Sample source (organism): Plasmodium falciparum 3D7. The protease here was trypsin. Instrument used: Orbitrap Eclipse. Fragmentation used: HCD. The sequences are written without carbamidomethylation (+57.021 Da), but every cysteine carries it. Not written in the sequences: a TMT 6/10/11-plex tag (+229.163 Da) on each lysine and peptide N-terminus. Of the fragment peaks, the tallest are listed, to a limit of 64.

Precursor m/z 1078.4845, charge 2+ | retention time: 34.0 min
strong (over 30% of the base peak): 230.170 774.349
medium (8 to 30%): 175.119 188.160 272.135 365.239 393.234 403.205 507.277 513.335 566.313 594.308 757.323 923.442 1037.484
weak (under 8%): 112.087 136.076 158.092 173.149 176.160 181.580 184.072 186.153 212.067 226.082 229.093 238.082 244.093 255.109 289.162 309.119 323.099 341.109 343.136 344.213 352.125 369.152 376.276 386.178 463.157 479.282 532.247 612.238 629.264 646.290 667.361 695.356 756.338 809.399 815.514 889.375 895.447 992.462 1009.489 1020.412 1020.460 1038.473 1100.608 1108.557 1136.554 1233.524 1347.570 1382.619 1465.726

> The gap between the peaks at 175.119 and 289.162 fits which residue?
The observed gap, 114.043, agrees with the residue mass of asparagine (N), 114.043.

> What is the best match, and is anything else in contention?
1) YNSTNNNVMDQNENNR, probability 99%

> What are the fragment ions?
  230.170 cleaved tag
  774.349 y6
  365.239 a1
  393.234 b1
  507.277 b2
  175.119 y1
  1037.484 b7
  403.205 y3
  566.313 a3
  757.323 y6-NH3
  923.442 b6
  594.308 b3
  272.135 y2-NH3
  386.178 y3-NH3
  809.399 b5
  695.356 b4
  756.338 y6-H2O
  229.093 int(NN)
  479.282 a2
  244.093 int(DQ)
  158.092 y1-NH3
  629.264 y5-NH3
  667.361 a4
  289.162 y2
  646.290 y5
  1009.489 a7
  889.375 y7
  1136.554 b8
  1020.412 y8
  895.447 a6
  532.247 y4
  1347.570 y11
  1020.460 b7-NH3
  343.136 int(NNN)
  1233.524 y10
  112.087 Imm-R-NH3
  136.076 Imm-Y
  1108.557 a8
  1382.619 b10